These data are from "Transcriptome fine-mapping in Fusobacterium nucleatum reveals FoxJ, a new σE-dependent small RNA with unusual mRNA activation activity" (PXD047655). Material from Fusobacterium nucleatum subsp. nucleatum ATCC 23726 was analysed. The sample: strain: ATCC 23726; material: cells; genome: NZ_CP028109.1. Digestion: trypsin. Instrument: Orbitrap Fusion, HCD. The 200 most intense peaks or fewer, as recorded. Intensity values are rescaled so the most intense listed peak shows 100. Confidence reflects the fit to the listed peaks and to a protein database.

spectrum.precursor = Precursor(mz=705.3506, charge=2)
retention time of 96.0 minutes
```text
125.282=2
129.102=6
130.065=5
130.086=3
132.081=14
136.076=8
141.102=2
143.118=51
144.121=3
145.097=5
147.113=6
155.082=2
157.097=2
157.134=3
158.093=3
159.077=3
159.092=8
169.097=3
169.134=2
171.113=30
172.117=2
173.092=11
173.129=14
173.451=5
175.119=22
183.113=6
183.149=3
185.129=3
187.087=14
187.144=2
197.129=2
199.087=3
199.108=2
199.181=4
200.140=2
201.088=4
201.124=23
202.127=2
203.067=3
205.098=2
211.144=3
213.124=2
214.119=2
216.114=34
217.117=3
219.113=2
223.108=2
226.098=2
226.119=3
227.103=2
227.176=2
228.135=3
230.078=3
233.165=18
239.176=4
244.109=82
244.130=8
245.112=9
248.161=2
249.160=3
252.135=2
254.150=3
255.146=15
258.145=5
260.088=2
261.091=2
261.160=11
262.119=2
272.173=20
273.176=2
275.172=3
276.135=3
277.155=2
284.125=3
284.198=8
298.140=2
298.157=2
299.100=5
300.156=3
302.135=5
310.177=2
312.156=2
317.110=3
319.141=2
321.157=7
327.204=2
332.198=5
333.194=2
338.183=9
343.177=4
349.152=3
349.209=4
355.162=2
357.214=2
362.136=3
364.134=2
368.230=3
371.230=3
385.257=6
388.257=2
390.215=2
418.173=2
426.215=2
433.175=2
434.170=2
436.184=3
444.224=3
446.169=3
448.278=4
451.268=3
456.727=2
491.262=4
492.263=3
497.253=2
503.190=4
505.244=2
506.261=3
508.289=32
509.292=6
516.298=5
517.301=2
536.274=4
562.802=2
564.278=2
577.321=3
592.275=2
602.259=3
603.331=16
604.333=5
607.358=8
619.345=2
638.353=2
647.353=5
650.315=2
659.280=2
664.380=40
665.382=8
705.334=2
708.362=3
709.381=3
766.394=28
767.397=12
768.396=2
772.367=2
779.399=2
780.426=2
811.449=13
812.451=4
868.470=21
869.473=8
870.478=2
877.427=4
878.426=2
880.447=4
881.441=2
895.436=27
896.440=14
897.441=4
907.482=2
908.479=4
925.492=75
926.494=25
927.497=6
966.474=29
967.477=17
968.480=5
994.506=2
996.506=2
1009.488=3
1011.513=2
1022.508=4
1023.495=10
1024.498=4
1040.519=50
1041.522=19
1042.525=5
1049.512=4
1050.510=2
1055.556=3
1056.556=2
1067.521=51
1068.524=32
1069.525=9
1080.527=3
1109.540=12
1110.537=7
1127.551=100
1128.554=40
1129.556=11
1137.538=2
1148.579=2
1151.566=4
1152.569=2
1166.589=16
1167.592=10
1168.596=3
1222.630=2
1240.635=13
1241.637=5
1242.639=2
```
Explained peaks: y1 +R at 175.119 | y2 +P at 272.173 | y3 +L at 385.257 | y4 +M at 516.298 | y5 +S at 603.331 | y6 +Y at 766.394 | y7 +E at 895.436 | y8 +A at 966.474 | y9 +T at 1067.521 | y10 +V at 1166.589 | b2 +GW at 244.109 | b3 +V at 343.177 | b4 +T at 444.224 | y1-NH3 at 158.093 | y2-NH3 at 255.146 | y3-NH3 at 368.230 | y7-H2O at 877.427 | y9-H2O at 1049.512 | y10-H2O at 1148.579 | b2-H2O at 226.098 | b4-H2O at 426.215 | b5-H2O at 497.253 | a2 at 216.114 | int(TAE-H2O) at 284.125 | int(TAE) at 302.135 | immonium Y at 136.076 | immonium W at 159.092 | a2 13C at 217.117 | b2 13C at 245.112 | y2 13C at 273.176 | y4 13C at 517.301 | y5 13C at 604.333 | y6 13C at 767.397 | y6 13C2 at 768.396 | y7-H2O 13C at 878.426 | y7 13C at 896.440 | y7 13C2 at 897.441 | y8 13C at 967.477 | y8 13C2 at 968.480 | y9-H2O 13C at 1050.510 | y9 13C at 1068.524 | y9 13C2 at 1069.525 | y10 13C at 1167.592 | y10 13C2 at 1168.596
Best candidate: GWVTAEYSMLPR (almost certain)
Elemental formula: C64H96N16O18S | Calculated monoisotopic mass: 1408.6809 Da | Error: +4.1 ppm | Explained intensity: 34% | Bonds covered: 10 of 11 | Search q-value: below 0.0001 | Measured neutral mass: 1408.687 Da | Stretches of unproven order: G1-W2